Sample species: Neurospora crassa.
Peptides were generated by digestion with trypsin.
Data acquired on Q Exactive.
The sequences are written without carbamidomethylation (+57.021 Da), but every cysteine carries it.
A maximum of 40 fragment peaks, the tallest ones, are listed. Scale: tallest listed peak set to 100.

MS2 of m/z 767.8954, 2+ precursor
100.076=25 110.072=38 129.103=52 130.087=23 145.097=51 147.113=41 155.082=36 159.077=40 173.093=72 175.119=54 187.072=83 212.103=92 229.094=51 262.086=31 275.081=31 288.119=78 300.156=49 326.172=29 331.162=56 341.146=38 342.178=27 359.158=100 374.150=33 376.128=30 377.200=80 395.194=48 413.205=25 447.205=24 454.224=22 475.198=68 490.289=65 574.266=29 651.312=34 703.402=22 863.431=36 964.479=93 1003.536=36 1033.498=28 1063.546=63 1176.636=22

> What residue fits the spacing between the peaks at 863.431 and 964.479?
Gap: 101.048 | Match: threonine (T) | Residue mass: 101.048

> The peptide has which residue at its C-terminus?
Lysine (K)

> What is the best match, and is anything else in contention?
{"ATGEIVTCNVITEK": "99%"}

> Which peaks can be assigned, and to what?
b4 359.16
y8 964.48
b3-18 212.10
int GE 187.07
y3 377.20
int TGE 288.12
b2 173.09
int VTCN 475.20
y4 490.29
y9 1063.55
a4 331.16
y1-18 129.10
a2 145.10
int GEI 300.16
y1 147.11
int TG 159.08
b4-18 341.15
y7 863.43
b2-18 155.08
int CNV 374.15
int TC 262.09
int CN 275.08
int TCN 376.13
y1-17 130.09
y6 703.40
y10 1176.64
b5-18 454.22

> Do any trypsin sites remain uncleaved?
Missed sites: 0.

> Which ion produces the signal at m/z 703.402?
The ion at m/z 703.402 is y6, corresponding to the last 6 residues (NVITEK), charge 1+.